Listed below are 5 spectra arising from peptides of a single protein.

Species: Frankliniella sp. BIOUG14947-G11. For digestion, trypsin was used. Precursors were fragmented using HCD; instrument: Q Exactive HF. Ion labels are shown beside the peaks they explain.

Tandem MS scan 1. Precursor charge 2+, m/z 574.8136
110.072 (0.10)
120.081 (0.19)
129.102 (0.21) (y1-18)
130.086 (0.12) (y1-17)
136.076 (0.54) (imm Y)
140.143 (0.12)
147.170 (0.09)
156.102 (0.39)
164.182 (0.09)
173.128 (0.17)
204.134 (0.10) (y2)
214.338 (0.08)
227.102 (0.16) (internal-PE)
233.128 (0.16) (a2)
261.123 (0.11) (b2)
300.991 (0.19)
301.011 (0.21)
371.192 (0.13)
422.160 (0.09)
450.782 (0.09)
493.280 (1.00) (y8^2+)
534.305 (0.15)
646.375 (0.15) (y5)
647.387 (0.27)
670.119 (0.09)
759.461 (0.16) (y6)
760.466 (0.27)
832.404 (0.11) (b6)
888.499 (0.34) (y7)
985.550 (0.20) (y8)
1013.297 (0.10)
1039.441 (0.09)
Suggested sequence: YPELK[Lactyl]ELGK (prob. 0.90)

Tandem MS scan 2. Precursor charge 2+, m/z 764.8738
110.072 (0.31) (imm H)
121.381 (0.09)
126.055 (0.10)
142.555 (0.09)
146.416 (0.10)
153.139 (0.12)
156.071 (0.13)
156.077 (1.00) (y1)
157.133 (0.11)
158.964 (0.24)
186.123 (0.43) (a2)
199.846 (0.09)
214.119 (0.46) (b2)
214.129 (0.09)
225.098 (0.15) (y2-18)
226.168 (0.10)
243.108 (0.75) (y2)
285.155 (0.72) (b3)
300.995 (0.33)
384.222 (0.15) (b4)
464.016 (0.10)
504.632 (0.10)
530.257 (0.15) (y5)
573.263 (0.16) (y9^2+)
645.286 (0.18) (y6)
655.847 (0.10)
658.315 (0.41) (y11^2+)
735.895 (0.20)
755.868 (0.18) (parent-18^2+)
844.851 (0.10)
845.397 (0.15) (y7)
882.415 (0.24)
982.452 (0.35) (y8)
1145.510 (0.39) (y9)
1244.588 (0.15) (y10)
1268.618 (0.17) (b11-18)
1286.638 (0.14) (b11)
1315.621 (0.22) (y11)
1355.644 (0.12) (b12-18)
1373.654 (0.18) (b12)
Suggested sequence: NVAVYHK[Lactyl]DSTVSH (prob. 0.90)

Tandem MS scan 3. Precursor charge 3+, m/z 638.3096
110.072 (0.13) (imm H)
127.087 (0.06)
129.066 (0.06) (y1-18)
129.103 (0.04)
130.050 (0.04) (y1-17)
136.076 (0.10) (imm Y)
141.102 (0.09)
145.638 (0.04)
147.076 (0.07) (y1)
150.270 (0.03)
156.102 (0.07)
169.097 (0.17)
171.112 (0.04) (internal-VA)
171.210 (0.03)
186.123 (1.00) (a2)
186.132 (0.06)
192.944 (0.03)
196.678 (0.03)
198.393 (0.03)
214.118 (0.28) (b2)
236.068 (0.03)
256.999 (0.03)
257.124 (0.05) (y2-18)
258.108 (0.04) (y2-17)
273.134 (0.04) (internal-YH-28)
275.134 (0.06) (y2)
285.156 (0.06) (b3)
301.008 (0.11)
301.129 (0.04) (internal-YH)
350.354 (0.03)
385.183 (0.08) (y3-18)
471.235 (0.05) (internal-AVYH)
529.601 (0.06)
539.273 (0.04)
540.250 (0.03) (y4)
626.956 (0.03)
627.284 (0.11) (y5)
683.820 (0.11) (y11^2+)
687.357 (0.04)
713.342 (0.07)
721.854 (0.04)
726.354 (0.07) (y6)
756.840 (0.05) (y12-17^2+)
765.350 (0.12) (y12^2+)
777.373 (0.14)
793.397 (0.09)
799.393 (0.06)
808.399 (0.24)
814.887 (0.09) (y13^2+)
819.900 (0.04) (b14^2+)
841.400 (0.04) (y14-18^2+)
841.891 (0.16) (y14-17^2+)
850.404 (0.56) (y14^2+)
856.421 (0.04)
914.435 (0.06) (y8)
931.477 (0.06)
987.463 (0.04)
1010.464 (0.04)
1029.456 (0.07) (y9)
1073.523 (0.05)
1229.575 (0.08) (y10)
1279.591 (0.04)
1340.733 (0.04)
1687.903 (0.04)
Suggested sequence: NVAVYHK[Lactyl]DSTVSHQQQ (prob. 0.90)

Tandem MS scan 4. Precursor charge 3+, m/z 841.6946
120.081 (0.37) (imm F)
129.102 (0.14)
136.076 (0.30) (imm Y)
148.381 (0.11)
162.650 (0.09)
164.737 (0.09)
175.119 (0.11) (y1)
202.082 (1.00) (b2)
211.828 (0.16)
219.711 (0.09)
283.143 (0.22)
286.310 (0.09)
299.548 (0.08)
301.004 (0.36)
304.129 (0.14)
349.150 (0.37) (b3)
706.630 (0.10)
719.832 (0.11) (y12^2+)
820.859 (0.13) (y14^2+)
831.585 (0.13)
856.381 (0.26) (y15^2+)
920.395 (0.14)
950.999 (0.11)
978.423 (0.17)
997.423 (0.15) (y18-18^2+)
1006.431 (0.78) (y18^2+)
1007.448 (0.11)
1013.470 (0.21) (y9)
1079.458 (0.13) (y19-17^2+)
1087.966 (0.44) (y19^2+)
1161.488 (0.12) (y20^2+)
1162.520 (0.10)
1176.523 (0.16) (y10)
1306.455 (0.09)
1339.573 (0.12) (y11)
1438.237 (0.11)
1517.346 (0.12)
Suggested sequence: SNFYGDQASDVYYGHDTADLER (prob. 0.99)

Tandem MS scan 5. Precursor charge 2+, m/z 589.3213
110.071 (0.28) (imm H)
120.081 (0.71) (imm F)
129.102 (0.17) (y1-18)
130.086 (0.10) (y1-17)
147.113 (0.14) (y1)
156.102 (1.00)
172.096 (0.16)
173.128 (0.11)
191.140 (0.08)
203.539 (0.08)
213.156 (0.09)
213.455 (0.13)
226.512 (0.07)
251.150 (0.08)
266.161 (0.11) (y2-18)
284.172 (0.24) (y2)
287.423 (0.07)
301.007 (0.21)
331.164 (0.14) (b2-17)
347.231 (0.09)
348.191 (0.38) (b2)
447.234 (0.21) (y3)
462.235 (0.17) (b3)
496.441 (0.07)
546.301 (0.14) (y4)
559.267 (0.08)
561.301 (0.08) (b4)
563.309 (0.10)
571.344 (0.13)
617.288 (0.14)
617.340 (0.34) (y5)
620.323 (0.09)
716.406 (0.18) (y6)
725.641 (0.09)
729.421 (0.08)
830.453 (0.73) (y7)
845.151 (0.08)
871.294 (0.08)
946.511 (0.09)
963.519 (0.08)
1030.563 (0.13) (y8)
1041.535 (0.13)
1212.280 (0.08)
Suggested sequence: FK[Lactyl]NVAVYHK (prob. 0.90)

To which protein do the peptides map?
Allergen Cr-PI-like (LOC113214392, A0A6J1TCU3, Frankliniella occidentalis).

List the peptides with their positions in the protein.
YPELKELGK (58-66), SNFYGDQASDVYYGHDTADLER (524-545), FKNVAVYHK (693-701), NVAVYHKDSTVSH (695-707), NVAVYHKDSTVSHQQQ (695-710).

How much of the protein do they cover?
Covered: 49 of 747 residues = 7%.